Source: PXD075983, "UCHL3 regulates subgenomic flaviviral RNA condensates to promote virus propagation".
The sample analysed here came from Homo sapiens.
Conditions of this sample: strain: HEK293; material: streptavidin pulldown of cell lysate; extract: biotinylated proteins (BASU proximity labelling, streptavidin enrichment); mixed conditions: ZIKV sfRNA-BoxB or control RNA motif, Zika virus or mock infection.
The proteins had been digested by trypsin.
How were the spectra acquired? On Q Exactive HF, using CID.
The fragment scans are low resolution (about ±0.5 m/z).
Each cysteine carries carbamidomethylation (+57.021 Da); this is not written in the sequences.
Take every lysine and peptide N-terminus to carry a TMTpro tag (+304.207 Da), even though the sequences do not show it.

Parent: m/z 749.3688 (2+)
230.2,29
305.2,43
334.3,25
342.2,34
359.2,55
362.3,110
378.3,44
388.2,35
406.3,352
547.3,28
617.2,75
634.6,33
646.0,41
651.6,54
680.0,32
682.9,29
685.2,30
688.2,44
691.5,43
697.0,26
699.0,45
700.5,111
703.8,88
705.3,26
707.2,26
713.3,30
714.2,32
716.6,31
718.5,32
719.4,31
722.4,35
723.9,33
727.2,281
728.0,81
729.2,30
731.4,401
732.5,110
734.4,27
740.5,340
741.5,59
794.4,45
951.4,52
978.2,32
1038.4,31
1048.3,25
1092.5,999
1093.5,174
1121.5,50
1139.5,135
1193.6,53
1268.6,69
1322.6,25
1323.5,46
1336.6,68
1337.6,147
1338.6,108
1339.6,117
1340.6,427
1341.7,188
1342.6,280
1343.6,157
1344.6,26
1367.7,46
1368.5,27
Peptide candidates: {"TPNSSCSTPSR": "99%"}
PTMs: only the fixed ones
Calculated monoisotopic mass: 1496.7214 Da
Precursor error: +1.1 ppm
Explained intensity: 39%
Protein match: Homologous recombination OB-fold protein (HROB, Q8N3J3)
Position in protein: 319-329
Order not shown by the fragments: P2-N3, P9-S10
Labelled peaks: 1092.5 y10 | 406.3 b1 | 740.5 prec-H2O++ | 1093.5 y10 iso1 | 1139.5 b8 | 617.2 b3 | 359.2 y3 | 951.4 b6 | 1121.5 b8-H2O | 1323.5 b10 | 794.4 y7 | 378.3 a1 | 342.2 y3-NH3 | 1038.4 b7 | 547.3 y5 | 707.2 y6